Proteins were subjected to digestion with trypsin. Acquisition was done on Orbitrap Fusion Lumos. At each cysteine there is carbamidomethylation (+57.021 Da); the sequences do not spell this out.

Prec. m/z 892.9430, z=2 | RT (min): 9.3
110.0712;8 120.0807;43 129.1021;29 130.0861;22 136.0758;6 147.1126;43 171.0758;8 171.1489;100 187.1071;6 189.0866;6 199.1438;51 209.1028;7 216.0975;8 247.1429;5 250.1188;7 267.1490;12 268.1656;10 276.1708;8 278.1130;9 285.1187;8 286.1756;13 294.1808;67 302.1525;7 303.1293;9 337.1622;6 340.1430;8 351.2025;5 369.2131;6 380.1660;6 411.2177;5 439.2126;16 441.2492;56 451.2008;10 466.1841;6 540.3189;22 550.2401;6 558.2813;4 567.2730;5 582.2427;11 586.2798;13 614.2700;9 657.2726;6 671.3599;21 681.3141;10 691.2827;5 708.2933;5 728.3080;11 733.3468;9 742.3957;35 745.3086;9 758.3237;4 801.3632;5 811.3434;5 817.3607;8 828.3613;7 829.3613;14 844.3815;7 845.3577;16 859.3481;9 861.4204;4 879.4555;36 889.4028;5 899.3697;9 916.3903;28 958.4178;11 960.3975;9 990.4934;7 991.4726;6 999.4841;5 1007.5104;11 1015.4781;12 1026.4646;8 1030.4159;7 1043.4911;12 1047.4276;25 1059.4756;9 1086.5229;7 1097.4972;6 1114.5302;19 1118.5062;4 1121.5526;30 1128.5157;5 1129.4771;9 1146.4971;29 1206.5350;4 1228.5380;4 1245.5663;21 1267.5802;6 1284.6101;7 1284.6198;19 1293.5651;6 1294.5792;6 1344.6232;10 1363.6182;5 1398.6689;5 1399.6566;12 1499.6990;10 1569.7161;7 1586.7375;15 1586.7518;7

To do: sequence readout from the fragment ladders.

A neutral mass of 1783.871 Da follows from the precursor at m/z 892.9430 with charge 2+.

Beginning at water plus a proton (19.018), read the y ions from the C-terminus:
y1 147.1126: +128.0948 = K
y2 294.1808: +147.0682 = F
y3 441.2492: +147.0684 = F
y4 540.3189: +99.0697 = V
y5 671.3599: +131.0410 = M
y6 742.3957: +71.0358 = A
y7 879.4555: +137.0598 = H
y8 1007.5104: +128.0549 = Q
y9 1121.5526: +114.0422 = N
y10 1284.6198: +163.0672 = Y
y11 1398.6689: +114.0491 = N
y12 1499.6990: +101.0301 = T
y13 1586.7375: +87.0385 = S
Subtract the last y ion from the whole peptide (MH+): 198.14 = possibly V + V

b series | from N-terminus | start H+ (1.007):
b2 199.1438: +198.1365 = possibly V + V
b3 286.1756: +87.0318 = S
b? 1043.4911: +757.3155 = a gap that this step does not resolve
b? 1114.5302: +71.0391 = A
b? 1245.5663: +131.0361 = M
b? 1344.6232: +99.0569 = V
From the end of the b ladder to the whole peptide (MH+, less water): 422.24 = a gap that this step does not resolve

Reading, N- to C-terminus: [gap 198.1365]STNYNQHAMVFFK (unresolved stretches are given as masses).

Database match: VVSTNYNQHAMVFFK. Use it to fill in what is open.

198.1365 = VV (calculated 198.137)
Its calculated mass is 1783.872 Da, and the precursor gives 1783.871.

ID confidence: 99%
Peak annotations:
147.1126 → y1
294.1808 → y2
441.2492 → y3
540.3189 → y4
671.3599 → y5
742.3957 → y6
879.4555 → y7
1007.5104 → y8
1121.5526 → y9
1284.6198 → y10
1398.6689 → y11
1499.6990 → y12
1586.7375 → y13
199.1438 → b2
286.1756 → b3
1043.4911 → b9
1114.5302 → b10
1245.5663 → b11
1344.6232 → b12
129.1021 → y1-H2O
130.0861 → y1-NH3
276.1708 → y2-H2O
990.4934 → y8-NH3
1267.5802 → y10-NH3
1569.7161 → y13-NH3
268.1656 → b3-H2O
369.2131 → b4-H2O
889.4028 → b8-NH3
1026.4646 → b9-NH3
1097.4972 → b10-NH3
1228.5380 → b11-NH3
171.1489 → a2
171.0758 → int(ST-H2O)
187.1071 → int(VS)
189.0866 → int(ST)
209.1028 → int(HA)
216.0975 → int(TN)
247.1429 → int(VF)
250.1188 → int(NY-CO)
278.1130 → int(NY)
285.1187 → int(STN-H2O)
302.1525 → int(AMV)
303.1293 → int(STN)
337.1622 → int(QHA)
340.1430 → int(HAM)
380.1660 → int(NQH)
439.2126 → int(HAMV)
451.2008 → int(NQHA)
110.0712 → Imm-H
120.0807 → Imm-F
136.0758 → Imm-Y